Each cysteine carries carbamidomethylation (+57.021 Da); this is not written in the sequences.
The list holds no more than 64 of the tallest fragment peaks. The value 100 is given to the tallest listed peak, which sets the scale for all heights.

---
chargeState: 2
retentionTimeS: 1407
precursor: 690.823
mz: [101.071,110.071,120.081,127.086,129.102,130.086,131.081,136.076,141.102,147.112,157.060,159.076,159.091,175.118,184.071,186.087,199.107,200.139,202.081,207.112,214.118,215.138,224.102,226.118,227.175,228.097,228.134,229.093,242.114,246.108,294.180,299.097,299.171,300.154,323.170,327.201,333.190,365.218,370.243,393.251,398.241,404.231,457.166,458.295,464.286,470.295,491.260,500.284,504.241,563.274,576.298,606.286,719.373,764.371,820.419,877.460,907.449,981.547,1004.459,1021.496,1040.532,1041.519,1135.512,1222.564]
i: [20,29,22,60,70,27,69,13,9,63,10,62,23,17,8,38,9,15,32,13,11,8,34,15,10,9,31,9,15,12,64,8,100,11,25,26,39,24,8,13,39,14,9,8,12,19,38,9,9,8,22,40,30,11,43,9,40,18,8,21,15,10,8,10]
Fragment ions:
ion	m/z
y1 +K	147.112
y2 +W	333.190
y3 +A	404.231
y4 +S	491.260
y5 +D	606.286
y6 +I	719.373
y7 +T	820.419
y8 +S	907.449
y9 +N	1021.496
y11 +SN	1222.564
b2 +SA	159.076
b3 +S	246.108
y1-H2O	129.102
y1-NH3	130.086
y9-NH3	1004.459
b3-H2O	228.097
b5-NH3	457.166
a2	131.081
imm(W)	159.091
Peptide candidates: {"SASNNSTIDSAWK": 0.99}
Modifications: none
Molecular formula: C57H89N17O23
Calculated mass: 1379.6317 Da
Explained intensity: 41%
Organism: Homo sapiens
Observed mass: 1379.631 Da

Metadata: Taxon: Homo sapiens. Dissociation method: HCD.